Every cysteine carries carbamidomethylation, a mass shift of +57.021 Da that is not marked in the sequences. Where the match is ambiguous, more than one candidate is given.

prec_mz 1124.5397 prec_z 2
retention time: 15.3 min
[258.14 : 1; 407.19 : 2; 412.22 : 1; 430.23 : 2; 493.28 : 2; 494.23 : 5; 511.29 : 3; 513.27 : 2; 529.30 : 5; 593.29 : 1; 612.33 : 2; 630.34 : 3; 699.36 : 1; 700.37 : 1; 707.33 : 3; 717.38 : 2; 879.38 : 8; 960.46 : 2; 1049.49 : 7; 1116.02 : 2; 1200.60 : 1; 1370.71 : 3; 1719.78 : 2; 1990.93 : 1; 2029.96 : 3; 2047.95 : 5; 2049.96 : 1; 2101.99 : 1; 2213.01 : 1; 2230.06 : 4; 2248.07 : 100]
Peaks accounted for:
407.19	y3
494.23	y4
593.29	y5
707.33	y6
879.38	y8
1049.49	y10
1719.78	y17
960.46	y19++
1990.93	y20
2047.95	y21
430.23	b5
529.30	b6
630.34	b7
717.38	b8
2101.99	b22
2029.96	y21-H2O
412.22	b5-H2O
511.29	b6-H2O
612.33	b7-H2O
699.36	b8-H2O
1116.02	parent-NH3++
2248.07	parent
Peptide call: TVGATVTSTN[Ammonia-loss]GQVGIGDNVSMEK
Reliability: low
Lower-ranked matches: TVGATVTSTNGQ[Ammonia-loss]VGIGDNVSMEK - very low
Observed mass: 2247.065 Da

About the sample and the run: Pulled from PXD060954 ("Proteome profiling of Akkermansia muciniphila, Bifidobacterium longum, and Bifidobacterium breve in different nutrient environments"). The sample material stems from Akkermansia muciniphila ATCC BAA-835. The sample: strain: ATCC BAA-835; treatment: monoculture; medium: BHI base medium; material: cell pellet; time: 24 h. Peptides were produced with trypsin as the protease. These spectra were measured on timsTOF Pro.